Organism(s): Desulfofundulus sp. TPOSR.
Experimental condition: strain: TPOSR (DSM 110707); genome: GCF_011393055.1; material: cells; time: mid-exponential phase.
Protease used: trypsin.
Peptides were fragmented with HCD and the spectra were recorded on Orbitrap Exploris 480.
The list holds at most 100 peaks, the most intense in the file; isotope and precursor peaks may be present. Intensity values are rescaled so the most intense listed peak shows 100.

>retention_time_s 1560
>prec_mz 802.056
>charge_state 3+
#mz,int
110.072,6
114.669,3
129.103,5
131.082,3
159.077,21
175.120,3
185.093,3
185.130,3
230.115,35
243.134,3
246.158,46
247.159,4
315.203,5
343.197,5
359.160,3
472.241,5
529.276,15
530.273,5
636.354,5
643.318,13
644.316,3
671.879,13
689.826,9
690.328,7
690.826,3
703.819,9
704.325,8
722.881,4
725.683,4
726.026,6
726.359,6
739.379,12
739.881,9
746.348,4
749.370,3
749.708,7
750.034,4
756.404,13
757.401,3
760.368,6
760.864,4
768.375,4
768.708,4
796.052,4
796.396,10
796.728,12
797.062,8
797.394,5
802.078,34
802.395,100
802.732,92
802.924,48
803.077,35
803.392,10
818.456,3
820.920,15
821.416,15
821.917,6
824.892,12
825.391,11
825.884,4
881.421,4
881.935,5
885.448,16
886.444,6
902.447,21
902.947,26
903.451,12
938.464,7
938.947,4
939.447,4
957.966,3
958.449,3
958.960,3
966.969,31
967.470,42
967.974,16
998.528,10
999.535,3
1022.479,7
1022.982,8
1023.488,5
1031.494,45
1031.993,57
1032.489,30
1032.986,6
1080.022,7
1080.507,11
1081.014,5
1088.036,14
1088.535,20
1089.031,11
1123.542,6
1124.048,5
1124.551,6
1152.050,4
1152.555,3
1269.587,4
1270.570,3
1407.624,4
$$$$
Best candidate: TGALEEYYGREHLEINPADAR (prob. 90%)
Formula: C104H158N30O36
Monoisotopic mass: 2403.1455 Da
Share of listed intensity explained: 64%
Backbone bonds with an ion: 17 of 20
Source protein: Formate dehydrogenase (NADP) alpha subunit (SAMN02745219_03250, A0A1M6LVE9)
Residues: 434-454
Assignments:
y17++ 13C: 1031.993
y2: 246.158
y17++: 1031.494
y16++ 13C: 967.470
b3: 230.115
y16++: 966.969
y17++ 13C2: 1032.489
y15++ 13C: 902.947
y15++: 902.447
b2: 159.077
y18++ 13C: 1088.535
y8: 885.448
y16++ 13C2: 967.974
y5: 529.276
y14++: 820.920
y14++ 13C: 821.416
y18++: 1088.036
y7: 756.404
y6: 643.318
parent-NH3+++ 13C: 796.728
y13++: 739.379
y15++ 13C2: 903.451
b14++: 824.892
y18++ 13C2: 1089.031
b14++ 13C: 825.391
parent-NH3+++: 796.396
y9: 998.528
b12++: 703.819
y13++ 13C: 739.881
b12++ 13C: 704.325
b18++ 13C: 1022.982
parent-NH3+++ 13C2: 797.062
b19++: 1080.022
y19+++ 13C: 749.708
b18++: 1022.479
b16++: 938.464
y19++ 13C2: 1124.551
y14++ 13C2: 821.917
b13++: 760.368
y19++: 1123.542
Imm-H: 110.072
y8 13C: 886.444
y17++ 13C3: 1032.986
b18++ 13C2: 1023.488
parent-NH3+++ 13C3: 797.394
b5: 472.241
y19++ 13C: 1124.048
b4: 343.197
a4: 315.203
y20+++: 768.375
b15++: 881.421
b13++ 13C: 760.864
y20+++ 13C: 768.708
parent-H2O+++: 796.052
y20++: 1152.050
b7-H2O: 746.348
y2 13C: 247.159
b11: 1269.587
y20++ 13C: 1152.555
y16-H2O++: 957.966
y7 13C: 757.401
a2: 131.082
y19+++: 749.370
y6 13C: 644.316
y16-NH3++: 958.449
y9 13C: 999.535
y1: 175.120
int. LE: 243.134
int. AL: 185.130